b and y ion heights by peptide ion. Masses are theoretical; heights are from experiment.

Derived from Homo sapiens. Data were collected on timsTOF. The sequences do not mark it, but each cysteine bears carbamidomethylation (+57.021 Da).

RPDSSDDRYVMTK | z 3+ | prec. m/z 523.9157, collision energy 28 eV
369.19 93 b3
456.73 69 y7++
546.74 93 b9++
596.27 95 b10++
658.28 32 b6
661.79 100 b11++
712.32 55 b12++

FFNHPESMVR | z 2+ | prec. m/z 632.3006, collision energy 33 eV
405.23 96 y3
409.19 75 b3
546.25 100 b4
718.36 96 y6
772.34 79 b6
855.41 88 y7

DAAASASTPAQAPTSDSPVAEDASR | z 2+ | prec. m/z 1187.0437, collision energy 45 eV
448.22 80 y4
487.21 60 b6
577.26 52 y5
648.29 100 y6
675.29 32 b8
843.38 46 b10
844.42 70 y8
931.45 82 y9
971.44 50 b11
1042.48 44 b12
1331.61 30 y13
1530.70 37 y15
1698.79 29 y17

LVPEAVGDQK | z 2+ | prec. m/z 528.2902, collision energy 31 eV
275.17 62 y2
310.21 16 b3
390.20 8 y3
447.22 37 y4
546.29 16 y5
617.33 100 y6
746.37 60 y7
843.42 75 y8
909.47 7 b9
942.49 8 y9

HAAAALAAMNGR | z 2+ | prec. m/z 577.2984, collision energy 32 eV
209.10 23 b2
280.14 34 b3
351.18 26 b4
422.21 25 b5
477.22 27 y4
535.30 24 b6
548.26 19 y5
606.34 29 b7
619.30 12 y6
732.38 25 y7
803.42 6 y8
874.46 21 y9
922.46 37 b10
945.49 100 y10
1016.53 25 y11

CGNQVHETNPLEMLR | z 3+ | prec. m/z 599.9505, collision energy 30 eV
274.65 75 y4++
331.19 100 y5++
487.26 20 y8++
520.71 60 b9++
548.29 18 y4
620.31 21 y10++
661.37 28 y5
758.42 52 y6
825.33 29 b7
872.47 28 y7
1137.47 54 b10

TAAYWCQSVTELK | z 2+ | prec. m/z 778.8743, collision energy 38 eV
244.13 73 b3
260.20 29 y2
389.24 27 y3
407.19 46 b4
490.29 46 y4
589.36 34 y5
593.27 21 b5
676.39 26 y6
753.30 22 b6
804.45 29 y7
881.36 18 b7
964.48 100 y8
1067.46 22 b9
1150.56 52 y9
1297.55 19 b11
1313.62 18 y10
1384.66 33 y11

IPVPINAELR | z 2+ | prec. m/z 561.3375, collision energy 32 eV
288.20 14 y2
310.21 40 b3
407.27 17 b4
488.28 15 y4
520.35 16 b5
602.33 75 y5
634.39 27 b6
705.43 32 b7
715.41 13 y6
812.46 100 y7
911.53 26 y8
1008.58 35 y9

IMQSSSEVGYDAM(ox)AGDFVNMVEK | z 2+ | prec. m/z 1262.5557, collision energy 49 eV
375.22 100 y3
460.22 51 b4
506.26 45 y4
620.31 56 y5
763.33 71 b7
862.40 92 b8
866.44 51 y7
919.42 29 b9
1038.49 26 y9
1082.48 51 b10
1109.53 32 y10
1197.51 27 b11
1256.56 43 y11
1415.58 26 b13
1486.62 46 b14
1662.71 39 y15

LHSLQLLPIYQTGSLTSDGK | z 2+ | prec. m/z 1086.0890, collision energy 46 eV
579.32 47 b5
692.41 44 b6
764.38 58 y8
805.49 68 b7
1015.63 100 b9
1366.68 50 y13
1592.85 26 y15

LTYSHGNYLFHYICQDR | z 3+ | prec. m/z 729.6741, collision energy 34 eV
465.23 63 b4
496.22 100 y7++
578.24 50 y4
602.29 27 b5
659.31 84 b6
667.32 77 b11++
691.32 46 y5
748.85 42 b12++
793.36 49 y12++
854.38 38 y6
861.89 36 y13++
905.41 22 y14++
936.42 28 b8
986.94 70 y15++
991.44 27 y7
1049.51 43 b9
1138.51 33 y8
1196.57 63 b10

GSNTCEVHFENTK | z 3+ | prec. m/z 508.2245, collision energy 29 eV
502.25 55 y8++
582.26 85 y9++
632.78 100 y10++
638.31 79 y5
689.81 40 y11++
775.37 62 y6
874.44 28 y7
1003.48 55 y8

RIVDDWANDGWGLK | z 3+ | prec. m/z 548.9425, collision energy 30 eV
369.26 46 b3
393.20 33 b6++
484.29 100 b4
503.30 40 y4
560.32 91 y5
581.27 39 y10++
599.31 93 b5
675.35 27 y6
785.39 45 b6
789.39 68 y7
856.43 21 b7
860.43 44 y8
970.47 27 b8

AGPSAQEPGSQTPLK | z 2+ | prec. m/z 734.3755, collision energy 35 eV
313.15 81 b4
357.25 42 y3
384.19 39 b5
458.30 53 y4
512.25 69 b6
586.36 26 y5
641.29 54 b7
673.39 33 y6
730.41 29 y7
738.34 19 b8
795.36 23 b9
827.46 100 y8
882.40 35 b10
956.50 68 y9
1010.45 25 b11
1084.56 24 y10
1111.50 13 b12
1155.60 40 y11
1242.63 55 y12